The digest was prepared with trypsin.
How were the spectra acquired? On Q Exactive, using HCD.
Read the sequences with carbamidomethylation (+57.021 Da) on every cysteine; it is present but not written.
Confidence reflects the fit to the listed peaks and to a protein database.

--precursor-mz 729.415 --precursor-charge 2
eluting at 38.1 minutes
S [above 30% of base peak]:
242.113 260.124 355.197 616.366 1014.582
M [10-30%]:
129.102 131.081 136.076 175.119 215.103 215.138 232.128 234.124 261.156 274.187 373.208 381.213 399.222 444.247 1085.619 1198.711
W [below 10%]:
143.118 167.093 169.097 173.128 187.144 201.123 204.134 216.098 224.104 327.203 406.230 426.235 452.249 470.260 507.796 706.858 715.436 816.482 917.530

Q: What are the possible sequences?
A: GTTLAPTTVPITSAK - almost certain

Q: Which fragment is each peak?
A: y1-H2O = 129.102; a2 = 131.081; int AP = 169.097; int TL-CO = 187.144; y2-NH3 = 201.123; int TL = 215.138; a3 = 232.128; b3-H2O = 242.113; b3 = 260.124; b4-H2O = 355.197; b4 = 373.208; int PTTV = 399.222; y4 = 406.230; b5-H2O = 426.235; b5 = 444.247; int PITSA = 470.260; y10 2+ = 507.796; y6 = 616.366; y7 = 715.436; y8 = 816.482; y9 = 917.530; y10 = 1014.582; y11 = 1085.619; y12 = 1198.711